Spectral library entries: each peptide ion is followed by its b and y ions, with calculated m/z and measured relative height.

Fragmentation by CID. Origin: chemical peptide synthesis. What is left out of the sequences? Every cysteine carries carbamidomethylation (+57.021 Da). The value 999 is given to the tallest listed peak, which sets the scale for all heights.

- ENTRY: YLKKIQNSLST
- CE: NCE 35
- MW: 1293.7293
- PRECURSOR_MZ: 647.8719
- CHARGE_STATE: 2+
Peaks
(207.098,40) (y2)
(277.155,250) (b2)
(320.182,20) (y3)
(387.747,20) (b6++)
(405.250,60) (b3)
(407.214,40) (y4)
(444.769,50) (b7++)
(488.285,100) (b8++)
(509.798,420) (y9++)
(521.257,110) (y5)
(533.345,170) (b4)
(544.827,889) (b9++)
(566.340,200) (y10++)
(588.343,999) (b10++)
(762.399,70) (y7)
(774.487,340) (b6)
(888.530,130) (b7)
(890.494,340) (y8)
(975.562,110) (b8)
(1018.589,260) (y9)
(1088.646,210) (b9)
(1175.678,20) (b10)
$$$$

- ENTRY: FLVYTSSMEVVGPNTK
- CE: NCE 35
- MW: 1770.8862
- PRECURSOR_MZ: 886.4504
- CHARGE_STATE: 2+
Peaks
(261.160,20) (b2)
(360.228,40) (b3)
(362.203,10) (y3)
(459.256,300) (y4)
(516.278,999) (y5)
(523.292,20) (b4)
(615.346,370) (y6)
(624.339,40) (b5)
(706.840,20) (y13++)
(711.371,30) (b6)
(714.414,140) (y7)
(756.374,50) (y14++)
(798.403,40) (b7)
(812.916,10) (y15++)
(843.457,210) (y8)
(929.444,50) (b8)
(974.498,120) (y9)
(1058.486,100) (b9)
(1061.530,130) (y10)
(1148.562,210) (y11)
(1157.555,330) (b10)
(1249.609,190) (y12)
(1256.623,819) (b11)
(1313.645,420) (b12)
(1412.673,180) (y13)
(1511.741,30) (y14)
(1524.740,30) (b14)
(1625.788,30) (b15)
$$$$

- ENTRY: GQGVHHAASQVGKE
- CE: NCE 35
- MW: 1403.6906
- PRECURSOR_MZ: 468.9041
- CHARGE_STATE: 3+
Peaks
(148.060,20) (y1)
(186.087,70) (b2)
(243.109,10) (b3)
(276.155,10) (y2)
(324.172,20) (y6++)
(333.177,50) (y3)
(344.170,50) (b7++)
(379.688,100) (b8++)
(395.209,10) (y8++)
(423.204,30) (b9++)
(487.234,70) (b10++)
(532.268,140) (y10++)
(536.768,150) (b11++)
(560.304,20) (y5)
(565.279,120) (b12++)
(581.802,30) (y11++)
(610.313,999) (y12++)
(616.295,20) (b6)
(629.326,160) (b13++)
(647.336,80) (y6)
(718.373,40) (y7)
(789.410,20) (y8)
$$$$

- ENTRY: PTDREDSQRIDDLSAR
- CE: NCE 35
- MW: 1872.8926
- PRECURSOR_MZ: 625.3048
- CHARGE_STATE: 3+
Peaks
(333.188,20) (y3)
(401.172,30) (b7++)
(446.272,609) (y4)
(465.202,20) (b8++)
(470.236,20) (b4)
(473.259,20) (y8++)
(537.289,40) (y9++)
(543.252,110) (b9++)
(561.299,220) (y5)
(580.805,709) (y10++)
(599.278,100) (b5)
(638.318,70) (y11++)
(657.308,370) (b11++)
(676.326,80) (y6)
(702.839,30) (y12++)
(714.305,999) (b6)
(771.363,50) (b13++)
(789.410,80) (y7)
(801.337,20) (b7)
(814.879,80) (b14++)
(850.398,160) (b15++)
(929.396,30) (b8)
$$$$

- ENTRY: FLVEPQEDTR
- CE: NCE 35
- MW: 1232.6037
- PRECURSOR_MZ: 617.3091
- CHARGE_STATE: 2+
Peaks
(261.160,320) (b2)
(276.167,120) (y2)
(360.228,160) (b3)
(373.177,130) (y6++)
(391.194,30) (y3)
(437.699,10) (y7++)
(487.233,130) (y8++)
(489.271,320) (b4)
(520.236,20) (y4)
(543.775,30) (y9++)
(648.295,10) (y5)
(714.382,10) (b6)
(745.348,999) (y6)
(843.425,20) (b7)
(874.390,559) (y7)
(958.452,110) (b8)
(973.458,509) (y8)
$$$$

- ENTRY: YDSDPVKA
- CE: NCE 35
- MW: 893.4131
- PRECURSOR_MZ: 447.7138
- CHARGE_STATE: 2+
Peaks
(207.639,50) (y4++)
(218.150,120) (y2)
(279.098,599) (b2)
(317.218,10) (y3)
(366.130,70) (b3)
(403.190,40) (b7++)
(414.271,539) (y4)
(481.157,270) (b4)
(529.298,90) (y5)
(616.330,999) (y6)
(677.278,280) (b6)
(731.357,160) (y7)
(805.373,50) (b7)
$$$$

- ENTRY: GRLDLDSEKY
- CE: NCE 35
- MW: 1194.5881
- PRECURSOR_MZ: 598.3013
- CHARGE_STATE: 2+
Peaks
(182.081,30) (y1)
(310.176,130) (y2)
(327.214,40) (b3)
(439.219,20) (y3)
(442.241,210) (b4)
(443.717,30) (b8++)
(507.764,120) (b9++)
(526.251,260) (y4)
(555.325,80) (b5)
(641.278,20) (y5)
(670.352,529) (b6)
(754.362,110) (y6)
(757.384,140) (b7)
(869.389,50) (y7)
(886.427,999) (b8)
(982.473,20) (y8)
(1014.521,140) (b9)
$$$$

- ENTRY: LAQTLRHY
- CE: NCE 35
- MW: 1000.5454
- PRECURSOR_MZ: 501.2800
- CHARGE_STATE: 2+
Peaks
(182.081,143) (y1)
(185.128,159) (b2)
(313.187,111) (b3)
(319.140,428) (y2)
(409.219,999) (y6++)
(410.743,904) (b7++)
(414.235,111) (b4)
(444.738,936) (y7++)
(475.241,412) (y3)
(527.319,63) (b5)
(588.325,396) (y4)
(683.420,523) (b6)
(689.373,936) (y5)
(817.432,396) (y6)
(820.479,254) (b7)
(888.469,63) (y7)
$$$$

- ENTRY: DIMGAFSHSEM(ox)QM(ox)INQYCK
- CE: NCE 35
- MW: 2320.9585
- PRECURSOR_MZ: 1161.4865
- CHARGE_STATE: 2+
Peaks
(470.207,333) (y3)
(712.308,999) (y5)
(825.392,500) (y6)
(844.347,166) (y13++)
(859.377,333) (b8)
(917.881,333) (y14++)
(946.409,333) (b9)
(972.428,166) (y7)
(981.911,333) (y16++)
(1008.418,333) (b17++)
(1047.431,500) (y17++)
(1075.451,333) (b10)
(1088.434,666) (b18++)
(1100.486,166) (y8)
(1103.973,999) (y18++)
(1350.545,333) (b12)
(1463.596,333) (y11)
(1497.581,333) (b13)
(1600.655,333) (y12)
(1610.665,666) (b14)
(1687.687,333) (y13)
(1724.708,166) (b15)
(1852.766,333) (b16)
$$$$

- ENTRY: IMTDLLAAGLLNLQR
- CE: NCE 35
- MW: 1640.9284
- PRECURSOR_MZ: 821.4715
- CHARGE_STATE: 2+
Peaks
(303.178,120) (y2)
(416.262,150) (y3)
(461.206,50) (b4)
(530.305,929) (y4)
(534.830,10) (y10++)
(574.291,150) (b5)
(643.389,430) (y5)
(687.375,360) (b6)
(699.409,60) (y13++)
(756.473,350) (y6)
(758.412,270) (b7)
(764.929,50) (y14++)
(813.494,999) (y7)
(829.449,90) (b8)
(884.531,569) (y8)
(886.470,300) (b9)
(955.568,470) (y9)
(999.554,430) (b10)
(1068.652,180) (y10)
(1112.638,679) (b11)
(1181.736,20) (y11)
(1226.681,210) (b12)
(1296.763,30) (y12)
(1339.765,210) (b13)
(1397.811,30) (y13)
(1467.824,130) (b14)
$$$$

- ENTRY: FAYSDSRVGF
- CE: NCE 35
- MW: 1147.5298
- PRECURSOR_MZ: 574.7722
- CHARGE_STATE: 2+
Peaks
(166.086,40) (y1)
(219.113,340) (b2)
(223.108,130) (y2)
(322.176,100) (y3)
(382.176,250) (b3)
(414.188,30) (b7++)
(463.722,60) (b8++)
(465.719,919) (y8++)
(469.208,130) (b4)
(478.277,110) (y4)
(492.233,240) (b9++)
(501.238,70) (y9++)
(565.309,839) (y5)
(584.235,70) (b5)
(671.267,20) (b6)
(680.336,370) (y6)
(767.368,759) (y7)
(827.368,280) (b7)
(926.437,320) (b8)
(930.432,999) (y8)
(983.458,140) (b9)
(1001.469,70) (y9)
$$$$